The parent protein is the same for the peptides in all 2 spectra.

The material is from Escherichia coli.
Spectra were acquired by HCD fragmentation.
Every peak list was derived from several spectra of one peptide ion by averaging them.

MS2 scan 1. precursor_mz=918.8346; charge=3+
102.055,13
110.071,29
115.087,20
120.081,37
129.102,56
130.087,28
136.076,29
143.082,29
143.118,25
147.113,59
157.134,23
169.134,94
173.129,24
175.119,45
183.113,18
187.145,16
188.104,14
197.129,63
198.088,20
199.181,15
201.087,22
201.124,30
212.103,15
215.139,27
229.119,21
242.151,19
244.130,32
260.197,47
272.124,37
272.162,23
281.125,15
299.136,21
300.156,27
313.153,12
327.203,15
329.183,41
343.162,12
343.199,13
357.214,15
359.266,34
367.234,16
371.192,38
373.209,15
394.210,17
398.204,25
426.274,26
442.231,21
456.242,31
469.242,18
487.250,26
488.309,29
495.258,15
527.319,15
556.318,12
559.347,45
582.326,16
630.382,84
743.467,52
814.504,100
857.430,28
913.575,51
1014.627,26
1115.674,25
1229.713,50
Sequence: TC[Carbamidomethyl]PKAC[Carbamidomethyl]IGIITNPVNTTVAIAAEVLK (very strong)
Fragment ions: y1 147.11; y2 260.20; y3 359.27; y4 488.31; y5 559.35; y6 630.38; y7 743.47; y8 814.50; y9 913.58; y10 1014.63; y11 1115.67; y12 1229.71; y1-18 129.10; y1-17 130.09; int. AAE 272.12; int. TVA 272.16; int. AEV 300.16; int. TNP 313.15; int. AIAA 327.20; int. ITN 329.18; int. AAEV 371.19; int. TTVA 373.21; imm. E 102.06

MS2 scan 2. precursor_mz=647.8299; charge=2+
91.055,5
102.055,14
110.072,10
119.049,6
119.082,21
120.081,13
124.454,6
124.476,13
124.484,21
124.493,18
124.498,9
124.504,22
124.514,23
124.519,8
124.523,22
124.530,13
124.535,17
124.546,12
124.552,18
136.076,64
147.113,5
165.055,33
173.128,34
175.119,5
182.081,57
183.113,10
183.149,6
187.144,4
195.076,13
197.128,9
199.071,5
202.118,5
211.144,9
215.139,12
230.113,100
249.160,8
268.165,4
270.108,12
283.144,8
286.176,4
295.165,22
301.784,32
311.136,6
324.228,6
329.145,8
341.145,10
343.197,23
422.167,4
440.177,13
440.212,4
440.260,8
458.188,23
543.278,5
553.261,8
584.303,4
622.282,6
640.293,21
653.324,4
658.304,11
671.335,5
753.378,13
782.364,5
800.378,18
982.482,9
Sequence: TQLPSGSELSLY (very strong)
Fragment ions: y1 182.08; y2 295.17; b2 230.11; b3 343.20; b6 584.30; b7 671.34; b8 800.38; b7-18 653.32; b8-18 782.36; b10-18 982.48; a2 202.12; int. PSGS 329.15; int. PSGSE 458.19; imm. E 102.06; imm. Y 136.08

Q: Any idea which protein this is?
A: Malate dehydrogenase (mdh, P61889).

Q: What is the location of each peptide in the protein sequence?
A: TQLPSGSELSLY (22-33), TCPKACIGIITNPVNTTVAIAAEVLK (108-133).

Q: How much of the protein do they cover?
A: Of the 312 residues in the protein, the peptides cover 38, or 12%.